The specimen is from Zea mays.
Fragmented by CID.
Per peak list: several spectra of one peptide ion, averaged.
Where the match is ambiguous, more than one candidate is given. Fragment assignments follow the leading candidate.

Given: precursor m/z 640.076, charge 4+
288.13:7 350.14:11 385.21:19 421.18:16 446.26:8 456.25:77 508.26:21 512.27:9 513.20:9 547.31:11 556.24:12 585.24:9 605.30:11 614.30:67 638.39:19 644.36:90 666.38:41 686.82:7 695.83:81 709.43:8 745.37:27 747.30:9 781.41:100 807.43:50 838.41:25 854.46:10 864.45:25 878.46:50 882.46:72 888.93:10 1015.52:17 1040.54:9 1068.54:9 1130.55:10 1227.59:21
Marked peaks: y4 (446.26) | y5 (547.31) | y6 (644.36) | y7 (807.43) | y8 (878.46) | y9 (1015.52) | y9^2 (508.26) | y10 (1130.55) | y11 (1227.59) | y11^2 (614.30) | y12^2 (695.83) | y13^2 (745.37) | y14^2 (838.41) | y15^2 (888.93) | b3 (385.21) | b4 (456.25) | b6 (666.38) | b7 (781.41) | b8 (882.46) | b9 (1068.54) | y11-H2O^2 (605.30) | y12-H2O^2 (686.82) | b8-H2O (864.45) | a6 (638.39) | a8 (854.46) | a9 (1040.54) | int(TW) (288.13) | int(PDH) (350.14) | int(PDHA) (421.18) | int(YPDH) (513.20)
Best hit: RLDAPLDTWVYPDHAYPTTVAR
Est. probability: 99%
Modifications: none
Elemental formula: C117H173N31O34
Monoisotopic mass: 2556.2761 Da
Share of listed intensity explained: 95%
Backbone bonds with an ion: 15 of 21
Stretches of unproven order: R1-D3, P5-L6, T19-R22